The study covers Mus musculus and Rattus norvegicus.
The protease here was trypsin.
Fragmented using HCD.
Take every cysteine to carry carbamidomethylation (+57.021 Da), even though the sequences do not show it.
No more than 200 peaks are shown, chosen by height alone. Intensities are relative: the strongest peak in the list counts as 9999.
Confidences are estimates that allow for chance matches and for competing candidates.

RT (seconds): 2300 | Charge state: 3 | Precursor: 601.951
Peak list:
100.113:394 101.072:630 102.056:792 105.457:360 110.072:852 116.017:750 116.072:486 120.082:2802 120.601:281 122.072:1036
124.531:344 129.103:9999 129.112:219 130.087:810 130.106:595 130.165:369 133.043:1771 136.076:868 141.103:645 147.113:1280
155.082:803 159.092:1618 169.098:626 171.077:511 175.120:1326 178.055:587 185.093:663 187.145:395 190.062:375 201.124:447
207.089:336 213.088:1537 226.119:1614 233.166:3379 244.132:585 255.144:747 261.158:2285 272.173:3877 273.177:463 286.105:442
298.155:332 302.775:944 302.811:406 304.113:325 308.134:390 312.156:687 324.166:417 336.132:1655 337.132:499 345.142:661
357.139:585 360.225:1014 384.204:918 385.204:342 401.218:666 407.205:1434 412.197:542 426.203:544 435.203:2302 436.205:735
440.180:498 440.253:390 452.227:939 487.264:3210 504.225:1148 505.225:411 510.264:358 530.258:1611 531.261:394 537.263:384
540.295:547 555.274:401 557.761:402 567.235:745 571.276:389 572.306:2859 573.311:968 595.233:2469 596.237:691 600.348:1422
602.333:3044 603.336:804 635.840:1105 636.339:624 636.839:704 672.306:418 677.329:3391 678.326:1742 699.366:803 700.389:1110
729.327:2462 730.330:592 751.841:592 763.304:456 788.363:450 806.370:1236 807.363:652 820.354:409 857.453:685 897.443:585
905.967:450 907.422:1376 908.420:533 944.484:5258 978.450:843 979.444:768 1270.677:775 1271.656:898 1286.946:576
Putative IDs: {"VSHQGYGPATEFEEPR": 0.99}
Modified residues: none | Molecular formula: C79H114N22O27 | Intensity explained: 30% | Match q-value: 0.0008 | Species: Rattus norvegicus | Precursor neutral mass: 1802.831 Da
Annotation: 272.17 y2, 677.33 y5, 120.08 immonium F, 729.33 b7, 435.20 b4-NH3, 678.33 y5 M+1, 226.12 GPA internal, 530.26 y4, 907.42 y7, 175.12 y1, 806.37 y6, 452.23 b4, 136.08 immonium Y, 110.07 immonium H, 978.45 y8, 102.06 immonium E, 255.14 y2-NH3, 436.21 b4-NH3 M+1, 401.22 y3, 101.07 immonium Q, 169.10 b2-H2O, 730.33 b7 M+1, 908.42 y7 M+1, 273.18 y2 M+1, 788.36 y6-H2O, 672.31 b6, 324.17 b3, 557.76 y10-H2O++, 531.26 y4 M+1